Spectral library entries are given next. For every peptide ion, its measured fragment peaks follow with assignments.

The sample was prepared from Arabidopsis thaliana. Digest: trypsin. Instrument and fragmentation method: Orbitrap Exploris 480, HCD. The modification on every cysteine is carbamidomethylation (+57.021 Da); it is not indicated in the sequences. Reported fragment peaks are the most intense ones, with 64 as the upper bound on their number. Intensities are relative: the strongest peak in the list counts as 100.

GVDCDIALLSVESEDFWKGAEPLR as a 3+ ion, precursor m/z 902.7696
    MZ=120.079; rel=17; ion=immonium F
    MZ=129.100; rel=77; ion=a2
    MZ=136.074; rel=19
    MZ=147.111; rel=12
    MZ=157.094; rel=25; ion=b2
    MZ=169.131; rel=65
    MZ=173.126; rel=26
    MZ=175.117; rel=23; ion=y1
    MZ=180.100; rel=12
    MZ=183.147; rel=34
    MZ=187.105; rel=61
    MZ=197.126; rel=32
    MZ=201.085; rel=11
    MZ=201.120; rel=58
    MZ=211.141; rel=21
    MZ=215.100; rel=25
    MZ=229.115; rel=49
    MZ=230.115; rel=12
    MZ=261.122; rel=18
    MZ=266.146; rel=17
    MZ=272.120; rel=14; ion=b3
    MZ=276.061; rel=20
    MZ=280.161; rel=55
    MZ=284.155; rel=23
    MZ=298.172; rel=33
    MZ=300.077; rel=14
    MZ=300.151; rel=17; ion=internal DIA
    MZ=316.109; rel=13
    MZ=328.183; rel=16
    MZ=385.251; rel=27; ion=y3
    MZ=391.085; rel=40; ion=internal DCD
    MZ=419.218; rel=15
    MZ=464.225; rel=12
    MZ=475.218; rel=16
    MZ=490.229; rel=16
    MZ=566.283; rel=17
    MZ=642.350; rel=50; ion=y6
    MZ=660.261; rel=11; ion=b6
    MZ=667.331; rel=19
    MZ=704.320; rel=21
    MZ=717.839; rel=12; ion=y12++
    MZ=718.343; rel=13; ion=y12++ iso1
    MZ=770.446; rel=26; ion=y7
    MZ=782.355; rel=21; ion=y13++
    MZ=817.401; rel=25
    MZ=831.895; rel=17; ion=y14++
    MZ=875.413; rel=50; ion=y15++
    MZ=883.408; rel=12
    MZ=897.807; rel=15
    MZ=898.051; rel=11
    MZ=898.298; rel=10
    MZ=909.433; rel=13
    MZ=927.442; rel=100
    MZ=931.954; rel=51; ion=y16++
    MZ=956.519; rel=18; ion=y8
    MZ=988.498; rel=22; ion=y17++
    MZ=1024.016; rel=33; ion=y18++
    MZ=1027.510; rel=13
    MZ=1103.586; rel=12; ion=y9
    MZ=1218.615; rel=28; ion=y10
    MZ=1347.639; rel=10; ion=y11
    MZ=1434.691; rel=26; ion=y12
    MZ=1563.726; rel=20; ion=y13
    MZ=1749.820; rel=15; ion=y15
Chance of being right: 99%